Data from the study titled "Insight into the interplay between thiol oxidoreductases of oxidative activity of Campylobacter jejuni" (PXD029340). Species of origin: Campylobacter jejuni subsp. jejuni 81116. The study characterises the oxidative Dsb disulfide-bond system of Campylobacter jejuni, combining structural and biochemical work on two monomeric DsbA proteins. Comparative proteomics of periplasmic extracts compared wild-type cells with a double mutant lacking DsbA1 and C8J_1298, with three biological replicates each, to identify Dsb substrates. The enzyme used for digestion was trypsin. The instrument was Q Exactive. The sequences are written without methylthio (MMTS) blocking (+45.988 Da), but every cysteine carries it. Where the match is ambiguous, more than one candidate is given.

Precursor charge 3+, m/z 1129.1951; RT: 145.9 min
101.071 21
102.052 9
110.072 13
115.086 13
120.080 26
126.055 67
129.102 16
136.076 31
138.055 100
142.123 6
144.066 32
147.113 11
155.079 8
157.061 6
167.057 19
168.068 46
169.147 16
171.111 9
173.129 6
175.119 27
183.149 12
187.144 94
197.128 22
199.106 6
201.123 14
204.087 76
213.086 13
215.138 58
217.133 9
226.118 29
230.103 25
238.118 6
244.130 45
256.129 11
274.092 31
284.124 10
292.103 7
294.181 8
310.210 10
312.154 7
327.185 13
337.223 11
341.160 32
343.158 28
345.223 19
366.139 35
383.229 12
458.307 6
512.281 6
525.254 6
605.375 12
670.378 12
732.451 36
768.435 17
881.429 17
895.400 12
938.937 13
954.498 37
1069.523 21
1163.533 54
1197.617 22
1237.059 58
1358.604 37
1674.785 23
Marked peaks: {"y1 +R": 175.119, "y3 +GI": 345.223, "y4 +I": 458.307, "y5 +F": 605.375, "y6 +Y": 768.435, "y8 +GE": 954.498, "y9 +D": 1069.523, "y10 +K": 1197.617, "y14": 1674.785, "y15++ +S": 881.429, "y16++ +D": 938.937, "y20++": 1163.533, "y21++ +F": 1237.059, "y23++ +NE": 1358.604, "b2 +TI": 215.138, "b6": 670.378, "b2-H2O": 197.128, "b3-H2O": 310.210, "a2": 187.144, "int. IG": 171.111, "int. KD": 244.130, "int. IDN": 343.158, "imm. Q": 101.071, "imm. F": 120.080, "imm. Y": 136.076}
Ranking:
#1 TIIDNLNEFGYQTDSSENFKDGEYFIGIR	near certain, 99%
Modified residues: none | Elemental formula: C151H221N37O52 | Calculated mass: 3384.5786 Da | Mass error: -4.5 ppm | Share of listed intensity explained: 47% | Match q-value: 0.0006 | Precursor neutral mass: 3384.563 Da | Residues the ladder does not order: T1-I2, I3-L6, N7-E8, G10-T13, S16-F19, G22-E23, G27-I28